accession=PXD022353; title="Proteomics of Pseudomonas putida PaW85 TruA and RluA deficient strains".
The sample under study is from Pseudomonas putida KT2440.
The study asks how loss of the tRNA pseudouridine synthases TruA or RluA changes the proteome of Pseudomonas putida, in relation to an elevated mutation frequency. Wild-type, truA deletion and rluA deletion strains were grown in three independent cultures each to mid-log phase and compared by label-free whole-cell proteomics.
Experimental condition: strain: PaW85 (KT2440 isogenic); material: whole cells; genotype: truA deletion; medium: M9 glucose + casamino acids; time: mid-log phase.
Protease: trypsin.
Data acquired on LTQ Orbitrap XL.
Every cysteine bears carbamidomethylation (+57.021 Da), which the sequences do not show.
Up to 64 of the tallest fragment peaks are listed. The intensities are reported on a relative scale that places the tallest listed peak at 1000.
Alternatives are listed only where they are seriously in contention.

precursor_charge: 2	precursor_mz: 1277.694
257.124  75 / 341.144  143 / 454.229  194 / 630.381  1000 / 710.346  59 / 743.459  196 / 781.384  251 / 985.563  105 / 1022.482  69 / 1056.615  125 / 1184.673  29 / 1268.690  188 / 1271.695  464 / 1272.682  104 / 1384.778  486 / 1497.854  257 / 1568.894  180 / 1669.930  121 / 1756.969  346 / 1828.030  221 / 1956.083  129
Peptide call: QQTLQQASTAILSQANQLPSSVLK
P(correct): 99%
Also possible: nothing close
Modifications: none
Formula: C109H188N32O38
Explained intensity: 96%
Backbone bonds with an ion: 14 of 23
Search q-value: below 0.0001
Taxon: Pseudomonas putida
Residues whose order the peaks leave open: T3-Q5, N16-Q17, P19-K24
What each peak is:
257.124,b(2)
341.144,b(3)-NH3
454.229,b(4)-NH3
630.381,y(6)
710.346,b(6)-NH3
743.459,y(7)
781.384,b(7)-NH3
985.563,y(9)
1056.615,y(10)
1184.673,y(11)
1268.690,prec-H2O^2
1271.695,y(12)
1384.778,y(13)
1497.854,y(14)
1568.894,y(15)
1669.930,y(16)
1756.969,y(17)
1828.030,y(18)
1956.083,y(19)